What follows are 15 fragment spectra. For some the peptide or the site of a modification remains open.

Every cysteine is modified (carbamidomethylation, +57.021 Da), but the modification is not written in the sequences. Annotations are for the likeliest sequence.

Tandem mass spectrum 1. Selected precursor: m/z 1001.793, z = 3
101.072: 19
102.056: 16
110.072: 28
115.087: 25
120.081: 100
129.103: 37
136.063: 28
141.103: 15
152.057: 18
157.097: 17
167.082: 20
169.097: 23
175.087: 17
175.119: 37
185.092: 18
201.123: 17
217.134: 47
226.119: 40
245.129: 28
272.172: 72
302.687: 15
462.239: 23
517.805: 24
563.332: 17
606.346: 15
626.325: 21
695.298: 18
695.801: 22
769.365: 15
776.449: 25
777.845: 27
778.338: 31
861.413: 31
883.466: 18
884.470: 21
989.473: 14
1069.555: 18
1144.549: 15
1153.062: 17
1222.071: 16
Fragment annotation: 102.056 -> imm. E, 120.081 -> imm. F, 175.119 -> y(1), 201.123 -> b(2), 272.172 -> y(2), 517.805 -> y(9)++, 1144.549 -> y(22)-NH3++, 1153.062 -> y(22)++
Assignment: ISPFSS[Phospho]PPSSNGTPDEDSSPPMLPARPR (confidence 0.30) / ISPFSSPPSSNGTPDEDSS[Phospho]PPMLPARPR (confidence 0.10) / ISPFS[Phospho]SPPSSNGTPDEDSSPPMLPARPR (confidence 0.05)

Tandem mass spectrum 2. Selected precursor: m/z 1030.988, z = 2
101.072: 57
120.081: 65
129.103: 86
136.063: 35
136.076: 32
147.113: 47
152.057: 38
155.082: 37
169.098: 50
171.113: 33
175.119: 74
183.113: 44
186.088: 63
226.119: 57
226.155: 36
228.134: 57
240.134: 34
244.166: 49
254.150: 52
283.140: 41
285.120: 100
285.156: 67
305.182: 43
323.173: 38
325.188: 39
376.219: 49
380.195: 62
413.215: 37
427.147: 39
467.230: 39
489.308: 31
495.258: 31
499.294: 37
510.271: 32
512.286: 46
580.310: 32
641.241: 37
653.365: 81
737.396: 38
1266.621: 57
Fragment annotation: 129.103 -> y(1)-H2O, 147.113 -> y(1), 285.120 -> b(4)-H2O, 305.182 -> y(3), 376.219 -> y(4), 489.308 -> y(5), 1266.621 -> y(13)
Assignment: GSSALS[Phospho]LVSNDSSSSLLASAK (confidence 0.65) / GSS[Phospho]ALSLVSNDSSSSLLASAK (confidence 0.20)

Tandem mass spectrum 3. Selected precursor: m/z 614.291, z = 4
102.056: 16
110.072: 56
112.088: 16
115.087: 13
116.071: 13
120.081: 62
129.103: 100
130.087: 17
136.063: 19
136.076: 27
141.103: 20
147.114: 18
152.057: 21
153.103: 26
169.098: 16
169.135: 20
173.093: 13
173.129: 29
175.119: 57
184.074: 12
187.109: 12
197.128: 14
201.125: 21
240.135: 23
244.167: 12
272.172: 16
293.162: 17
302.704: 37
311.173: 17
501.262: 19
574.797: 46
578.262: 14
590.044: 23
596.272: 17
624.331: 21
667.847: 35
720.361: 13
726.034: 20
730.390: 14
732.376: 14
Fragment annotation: 102.056 -> imm. E, 112.088 -> imm. R-NH3, 120.081 -> imm. F, 175.119 -> y(1), 272.172 -> y(2), 501.262 -> y(9)++, 574.797 -> y(10)++, 624.331 -> y(11)++, 667.847 -> y(12)++, 726.034 -> y(19)+++, 732.376 -> y(13)++
Assignment: T[Phospho]PPRDKDTESVFSSEGVNRPR (confidence 0.75) / TPPRDKDT[Phospho]ESVFSSEGVNRPR (confidence 0.15)

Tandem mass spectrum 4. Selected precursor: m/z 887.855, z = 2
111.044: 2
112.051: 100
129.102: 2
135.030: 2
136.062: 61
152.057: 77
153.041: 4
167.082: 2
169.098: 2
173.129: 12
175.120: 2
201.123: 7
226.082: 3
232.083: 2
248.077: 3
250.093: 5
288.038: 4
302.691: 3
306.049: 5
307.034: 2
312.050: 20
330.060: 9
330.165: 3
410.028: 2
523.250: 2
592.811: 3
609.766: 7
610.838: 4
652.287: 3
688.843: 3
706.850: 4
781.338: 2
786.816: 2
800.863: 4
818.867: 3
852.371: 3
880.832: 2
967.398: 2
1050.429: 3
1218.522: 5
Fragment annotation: 173.129 -> a(2), 175.120 -> y(1), 201.123 -> b(2), 330.165 -> b(3), 523.250 -> y(5), 609.766 -> y(12)-H3PO4++, 652.287 -> y(6), 781.338 -> y(7), 852.371 -> y(8), 967.398 -> y(9), 1050.429 -> y(10)-H3PO4, 1218.522 -> y(12)-H3PO4
Assignment: TVEEPAT[Phospho]DAEESSSSR (confidence 0.90)

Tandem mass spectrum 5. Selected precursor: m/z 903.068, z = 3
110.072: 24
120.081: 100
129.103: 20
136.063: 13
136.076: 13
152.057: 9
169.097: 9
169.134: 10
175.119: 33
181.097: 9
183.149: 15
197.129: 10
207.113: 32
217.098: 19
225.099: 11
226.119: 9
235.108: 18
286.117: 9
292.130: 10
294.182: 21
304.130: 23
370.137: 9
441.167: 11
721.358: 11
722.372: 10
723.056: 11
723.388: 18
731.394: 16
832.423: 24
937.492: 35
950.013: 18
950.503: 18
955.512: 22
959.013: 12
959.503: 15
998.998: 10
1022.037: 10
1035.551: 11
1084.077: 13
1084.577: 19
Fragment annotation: 110.072 -> imm. H, 120.081 -> imm. F, 169.097 -> internal PA, 175.119 -> y(1), 207.113 -> a(2), 217.098 -> b(2)-H2O, 225.099 -> internal HS, 235.108 -> b(2), 292.130 -> internal SFG, 304.130 -> b(3)-H2O, 731.394 -> y(14)-H3PO4++, 937.492 -> y(9)-H2O, 955.512 -> y(9), 959.013 -> y(19)-H3PO4++, 998.998 -> y(19)-H2O++
Assignment: FSSFGS[Phospho]PGTLSPRPSS[Phospho]PAFLAGHSR (confidence 0.20) / FSSFGSPGTLS[Phospho]PRPSS[Phospho]PAFLAGHSR (confidence 0.15) / FSS[Phospho]FGSPGTLSPRPSS[Phospho]PAFLAGHSR (confidence 0.05)

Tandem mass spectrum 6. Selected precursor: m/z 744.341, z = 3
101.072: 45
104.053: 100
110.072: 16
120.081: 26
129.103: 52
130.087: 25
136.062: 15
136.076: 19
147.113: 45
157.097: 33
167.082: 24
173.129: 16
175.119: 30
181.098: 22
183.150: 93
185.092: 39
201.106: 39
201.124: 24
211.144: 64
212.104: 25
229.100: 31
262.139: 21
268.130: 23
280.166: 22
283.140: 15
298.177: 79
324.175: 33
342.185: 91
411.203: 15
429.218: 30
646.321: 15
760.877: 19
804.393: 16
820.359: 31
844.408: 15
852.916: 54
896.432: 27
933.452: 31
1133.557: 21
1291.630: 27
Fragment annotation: 101.072 -> imm. Q, 104.053 -> imm. M, 129.103 -> y(1)-H2O, 130.087 -> y(1)-NH3, 147.113 -> y(1), 157.097 -> internal SP-CO, 167.082 -> internal SP-H2O, 173.129 -> internal LS-CO, 183.150 -> internal PL-CO, 185.092 -> internal SP, 201.106 -> a(2), 201.124 -> internal LS, 211.144 -> internal PL, 229.100 -> b(2), 262.139 -> y(2), 280.166 -> internal PLS-H2O, 298.177 -> internal PLS, 324.175 -> b(3)-H2O, 342.185 -> b(3), 411.203 -> b(4)-H2O, 429.218 -> b(4), 646.321 -> y(12)-H3PO4++, 760.877 -> y(14)-H3PO4++, 804.393 -> y(15)-H3PO4++, 820.359 -> y(7)-H3PO4, 852.916 -> y(16)-H3PO4++, 896.432 -> y(17)-H3PO4++, 933.452 -> y(8)-H3PO4, 1133.557 -> y(10)-H3PO4, 1291.630 -> y(12)-H3PO4
Assignment: MPLSPSTQGTSIISRDS[Phospho]MDK (confidence 0.55) / MPLSPSTQGTSIIS[Phospho]RDSMDK (confidence 0.45)

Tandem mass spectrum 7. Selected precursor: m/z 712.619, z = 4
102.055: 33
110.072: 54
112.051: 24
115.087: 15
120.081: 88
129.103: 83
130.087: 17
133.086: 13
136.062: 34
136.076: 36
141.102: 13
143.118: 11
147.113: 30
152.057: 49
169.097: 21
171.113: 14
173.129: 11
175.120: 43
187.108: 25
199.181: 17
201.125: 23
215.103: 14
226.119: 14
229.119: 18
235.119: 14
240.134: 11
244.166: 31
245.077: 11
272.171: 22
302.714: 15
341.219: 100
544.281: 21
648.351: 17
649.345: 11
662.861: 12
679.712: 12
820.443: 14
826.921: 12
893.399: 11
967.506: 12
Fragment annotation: 102.055 -> imm. E, 110.072 -> imm. H, 129.103 -> b(2)++, 130.087 -> y(1)-NH3, 147.113 -> y(1), 171.113 -> y(3)++, 244.166 -> y(2), 341.219 -> y(3), 648.351 -> b(11)++, 826.921 -> b(14)++, 967.506 -> y(9)
Assignment: KKSVPHIS[Phospho]LPQIDEEVEEATPVPPK (confidence 0.55) / KKS[Phospho]VPHISLPQIDEEVEEATPVPPK (confidence 0.35)

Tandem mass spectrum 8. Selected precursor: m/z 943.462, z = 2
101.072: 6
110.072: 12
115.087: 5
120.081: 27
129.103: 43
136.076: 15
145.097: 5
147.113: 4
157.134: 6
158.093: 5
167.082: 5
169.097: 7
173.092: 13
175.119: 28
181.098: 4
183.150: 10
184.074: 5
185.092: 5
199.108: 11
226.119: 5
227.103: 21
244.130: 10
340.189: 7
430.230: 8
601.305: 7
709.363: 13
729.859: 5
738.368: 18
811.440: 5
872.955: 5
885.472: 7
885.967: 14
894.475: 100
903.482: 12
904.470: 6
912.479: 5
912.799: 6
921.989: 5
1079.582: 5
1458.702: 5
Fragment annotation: 120.081 -> imm. F, 157.134 -> a(2), 158.093 -> y(1)-NH3, 175.119 -> y(1), 709.363 -> y(7), 738.368 -> y(14)-H3PO4++, 894.475 -> precursor-H3PO4++, 1079.582 -> b(10)-H3PO4
Assignment: ALKPS[Phospho]LSREDSAASFAR (confidence 0.30) / ALKPSLS[Phospho]REDSAASFAR (confidence 0.30)

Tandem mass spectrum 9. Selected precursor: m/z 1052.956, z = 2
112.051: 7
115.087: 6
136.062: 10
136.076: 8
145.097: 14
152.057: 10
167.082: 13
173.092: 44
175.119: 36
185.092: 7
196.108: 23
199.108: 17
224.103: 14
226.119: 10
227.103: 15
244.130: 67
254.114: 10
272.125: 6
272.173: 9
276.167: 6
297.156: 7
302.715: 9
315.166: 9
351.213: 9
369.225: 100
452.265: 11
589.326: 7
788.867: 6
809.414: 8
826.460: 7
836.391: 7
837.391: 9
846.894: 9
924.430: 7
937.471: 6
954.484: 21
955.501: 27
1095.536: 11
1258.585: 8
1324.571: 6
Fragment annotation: 136.076 -> imm. Y, 145.097 -> a(2), 167.082 -> internal PS-H2O, 173.092 -> b(2), 175.119 -> y(1), 185.092 -> internal PS, 226.119 -> b(3)-H2O, 244.130 -> b(3), 254.114 -> internal PSS-H2O, 272.125 -> internal PSS, 272.173 -> y(2), 297.156 -> b(4)-H2O, 315.166 -> b(4), 351.213 -> y(3)-H2O, 369.225 -> y(3), 452.265 -> y(4)-H3PO4, 589.326 -> y(5)-H3PO4, 809.414 -> y(7)-H3PO4, 846.894 -> y(15)-H3PO4++, 937.471 -> y(8)-H3PO4, 1095.536 -> y(10)-H3PO4, 1258.585 -> y(11)-H3PO4
Assignment: TAAAPSSYYSAQGYHT[Phospho]PPR (confidence 0.99)

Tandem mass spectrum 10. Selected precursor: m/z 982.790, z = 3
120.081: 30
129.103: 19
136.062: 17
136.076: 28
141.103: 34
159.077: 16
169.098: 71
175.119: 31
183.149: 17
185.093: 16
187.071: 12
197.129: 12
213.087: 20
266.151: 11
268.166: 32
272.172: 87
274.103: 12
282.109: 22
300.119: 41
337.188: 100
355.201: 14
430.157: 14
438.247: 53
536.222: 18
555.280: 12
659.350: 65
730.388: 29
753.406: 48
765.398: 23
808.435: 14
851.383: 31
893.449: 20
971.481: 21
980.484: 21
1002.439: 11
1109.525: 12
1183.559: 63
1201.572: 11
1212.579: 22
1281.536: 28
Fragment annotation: 120.081 -> imm. F, 141.103 -> internal PA-CO, 159.077 -> a(2), 169.098 -> internal PA, 175.119 -> y(1), 185.093 -> internal SP, 187.071 -> b(2), 197.129 -> internal VP, 213.087 -> internal PD, 268.166 -> internal PAV, 272.172 -> y(2), 274.103 -> b(3), 282.109 -> internal PDS-H2O, 300.119 -> internal PDS, 430.157 -> b(5)-H2O, 438.247 -> y(4)-H3PO4, 536.222 -> y(4), 555.280 -> internal PSPTAT, 753.406 -> y(7)-H3PO4, 851.383 -> y(7), 971.481 -> y(9)-H3PO4, 1002.439 -> b(11), 1109.525 -> y(21)++, 1183.559 -> y(11)-H3PO4, 1201.572 -> y(23)++, 1212.579 -> b(13), 1281.536 -> y(11)
Assignment: DASSSPSPTATPIPAVSVPDSMPFAPS[Phospho]PR (confidence 0.90)

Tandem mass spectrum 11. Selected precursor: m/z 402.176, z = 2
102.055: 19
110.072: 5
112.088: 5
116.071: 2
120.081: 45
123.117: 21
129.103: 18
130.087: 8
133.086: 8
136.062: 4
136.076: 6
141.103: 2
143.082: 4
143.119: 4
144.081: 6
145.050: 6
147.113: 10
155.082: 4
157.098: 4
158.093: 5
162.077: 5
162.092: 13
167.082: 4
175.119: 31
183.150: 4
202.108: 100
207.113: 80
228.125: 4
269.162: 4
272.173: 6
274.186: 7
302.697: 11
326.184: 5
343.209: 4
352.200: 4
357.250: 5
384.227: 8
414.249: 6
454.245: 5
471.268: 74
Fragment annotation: 112.088 -> imm. R-NH3, 120.081 -> imm. F, 158.093 -> y(1)-NH3, 175.119 -> y(1), 207.113 -> a(2), 274.186 -> y(2), 343.209 -> y(3)-H3PO4, 414.249 -> y(4)-H3PO4, 471.268 -> y(5)-H3PO4
Assignment: SFGAS[Phospho]VR (confidence 0.98)

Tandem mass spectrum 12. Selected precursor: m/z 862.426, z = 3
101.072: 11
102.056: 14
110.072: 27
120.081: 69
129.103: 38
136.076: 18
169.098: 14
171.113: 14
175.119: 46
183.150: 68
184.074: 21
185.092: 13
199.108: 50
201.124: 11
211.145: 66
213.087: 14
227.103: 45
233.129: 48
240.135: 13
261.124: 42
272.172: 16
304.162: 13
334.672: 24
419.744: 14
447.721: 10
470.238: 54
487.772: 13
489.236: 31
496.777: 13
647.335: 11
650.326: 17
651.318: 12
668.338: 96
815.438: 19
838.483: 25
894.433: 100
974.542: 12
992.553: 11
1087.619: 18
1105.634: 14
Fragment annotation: 102.056 -> imm. E, 110.072 -> imm. H, 136.076 -> imm. Y, 171.113 -> internal PT-CO, 175.119 -> y(1), 183.150 -> a(2), 185.092 -> internal DP-CO, 199.108 -> internal PT, 201.124 -> internal SL, 211.145 -> b(2), 213.087 -> internal DP, 227.103 -> internal PE, 233.129 -> internal PY-CO, 261.124 -> internal PY, 304.162 -> y(2), 334.672 -> y(6)-H3PO4++, 447.721 -> y(8)-H3PO4++, 470.238 -> y(4)-H3PO4, 487.772 -> b(9)-H2O++, 489.236 -> internal PYID, 496.777 -> b(9)++, 668.338 -> y(6)-H3PO4, 894.433 -> y(8)-H3PO4, 974.542 -> b(9)-H2O, 992.553 -> b(9), 1087.619 -> b(10)-H2O, 1105.634 -> b(10)
Assignment: PLITTIHESLPYIDPEPTPS[Phospho]ER (confidence 0.75) / PLITTIHESLPYIDPEPT[Phospho]PSER (confidence 0.15)

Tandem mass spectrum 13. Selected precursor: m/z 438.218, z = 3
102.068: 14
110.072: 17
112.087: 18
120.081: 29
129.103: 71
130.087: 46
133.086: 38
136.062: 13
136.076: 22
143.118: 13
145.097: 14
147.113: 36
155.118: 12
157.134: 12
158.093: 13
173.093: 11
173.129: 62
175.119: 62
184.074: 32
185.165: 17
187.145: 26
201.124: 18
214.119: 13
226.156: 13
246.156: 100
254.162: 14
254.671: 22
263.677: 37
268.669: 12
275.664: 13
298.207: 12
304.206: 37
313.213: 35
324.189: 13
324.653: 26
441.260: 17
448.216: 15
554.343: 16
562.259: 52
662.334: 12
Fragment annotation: 112.087 -> imm. R-NH3, 158.093 -> y(1)-NH3, 175.119 -> y(1), 246.156 -> y(2), 441.260 -> b(4)-H3PO4, 448.216 -> y(4), 554.343 -> b(5)-H3PO4, 562.259 -> y(5)
Assignment: RKSS[Phospho]LVNSDAR (confidence 0.65) / RKS[Phospho]SLVNSDAR (confidence 0.30)

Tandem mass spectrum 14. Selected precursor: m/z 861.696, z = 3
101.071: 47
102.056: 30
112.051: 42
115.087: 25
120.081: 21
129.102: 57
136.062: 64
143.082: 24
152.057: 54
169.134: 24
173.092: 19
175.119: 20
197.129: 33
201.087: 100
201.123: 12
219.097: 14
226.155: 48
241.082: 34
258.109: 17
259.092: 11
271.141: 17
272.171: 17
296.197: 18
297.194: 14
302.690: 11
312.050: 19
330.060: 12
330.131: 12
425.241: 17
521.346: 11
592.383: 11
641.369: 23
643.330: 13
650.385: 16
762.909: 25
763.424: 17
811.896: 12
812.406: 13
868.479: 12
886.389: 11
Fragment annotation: 101.071 -> imm. Q, 102.056 -> imm. E, 115.087 -> a(2), 143.082 -> b(2), 201.087 -> y(2)-H2O, 219.097 -> y(2), 258.109 -> internal EGA, 271.141 -> b(3), 296.197 -> internal PVV, 297.194 -> internal APK, 330.131 -> y(3)-H2O, 425.241 -> internal PVVE, 521.346 -> internal PKPVV, 643.330 -> y(6), 650.385 -> internal PKPVVE, 868.479 -> y(8), 886.389 -> b(9)
Assignment: AAQEGAKDDEM[Oxidation]T[Phospho]DADAPKPVVEEA (confidence 0.90)

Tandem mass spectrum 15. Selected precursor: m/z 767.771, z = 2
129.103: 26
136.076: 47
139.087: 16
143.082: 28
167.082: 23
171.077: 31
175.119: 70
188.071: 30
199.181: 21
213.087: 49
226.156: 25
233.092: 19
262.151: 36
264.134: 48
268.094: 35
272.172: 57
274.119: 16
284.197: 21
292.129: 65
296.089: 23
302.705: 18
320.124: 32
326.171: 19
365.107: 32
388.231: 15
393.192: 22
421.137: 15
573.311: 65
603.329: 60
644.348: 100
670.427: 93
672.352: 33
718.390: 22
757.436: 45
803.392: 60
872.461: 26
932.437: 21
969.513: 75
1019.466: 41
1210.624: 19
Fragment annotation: 136.076 -> imm. Y, 175.119 -> y(1), 262.151 -> y(2), 320.124 -> b(3)-H3PO4, 393.192 -> y(3), 603.329 -> y(5), 672.352 -> y(6)-H3PO4, 803.392 -> y(7)-H3PO4, 932.437 -> y(8)-H3PO4, 1019.466 -> y(9)-H3PO4
Assignment: SS[Phospho]YSEMS[Phospho]PLMSR (confidence 0.55) / S[Phospho]SYSEMS[Phospho]PLMSR (confidence 0.40)

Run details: organism=Neurospora crassa. Digestion was done with trypsin. The spectra were recorded on Q Exactive.